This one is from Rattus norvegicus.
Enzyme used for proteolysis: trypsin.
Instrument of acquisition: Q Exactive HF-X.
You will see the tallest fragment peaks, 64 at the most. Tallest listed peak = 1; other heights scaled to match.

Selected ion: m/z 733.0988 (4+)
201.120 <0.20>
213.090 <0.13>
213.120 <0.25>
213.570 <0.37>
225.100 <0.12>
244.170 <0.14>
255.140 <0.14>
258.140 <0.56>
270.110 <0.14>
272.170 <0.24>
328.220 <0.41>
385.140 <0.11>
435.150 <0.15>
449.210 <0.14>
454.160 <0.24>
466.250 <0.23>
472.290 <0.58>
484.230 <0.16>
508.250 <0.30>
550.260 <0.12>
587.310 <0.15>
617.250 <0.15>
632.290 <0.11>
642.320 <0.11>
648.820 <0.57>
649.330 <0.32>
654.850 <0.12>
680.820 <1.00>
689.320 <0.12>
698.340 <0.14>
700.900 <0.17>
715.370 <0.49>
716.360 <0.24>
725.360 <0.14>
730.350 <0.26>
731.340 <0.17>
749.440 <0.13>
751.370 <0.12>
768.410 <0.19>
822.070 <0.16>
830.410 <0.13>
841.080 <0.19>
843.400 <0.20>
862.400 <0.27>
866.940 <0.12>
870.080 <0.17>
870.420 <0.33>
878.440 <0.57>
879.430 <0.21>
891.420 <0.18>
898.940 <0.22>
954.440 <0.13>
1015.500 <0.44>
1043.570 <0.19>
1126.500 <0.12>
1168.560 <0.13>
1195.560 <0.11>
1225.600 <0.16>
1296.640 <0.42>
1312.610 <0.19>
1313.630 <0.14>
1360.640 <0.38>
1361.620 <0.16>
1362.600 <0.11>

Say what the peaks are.
y2 (272.170) | y4 (472.290) | y5 (587.310) | y6 (715.370) | y7 (878.440) | y8 (1015.500) | y8++ (508.250) | y10++ (632.290) | y11 (1360.640) | y11++ (680.820) | y12++ (730.350) | y14++ (830.410) | y15++ (898.940) | y16+++ (642.320) | y21+++ (843.400) | y22+++ (862.400) | y23+++ (891.420) | b3 (258.140) | y6-NH3 (698.340) | y11-CH4SO++ (648.820) | y15-CH4SO++ (866.940) | y16-NH3++ (954.440) | int HS (225.100) | int GPD (270.110)

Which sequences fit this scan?
SAVSGPDDYLQHSIVPTM(ox)HYQDSLPR
Confidence: fairly confident

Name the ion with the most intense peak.
m/z 680.820 is labelled y11++, which refers to the last 11 residues (PTMHYQDSLPR), charge 2+.

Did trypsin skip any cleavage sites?
None present.

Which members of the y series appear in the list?
y2, y4, y5, y6, y7, y8, y10, y11, y12, y14, y15, y16, y21, y22 and y23.

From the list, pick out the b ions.
b3.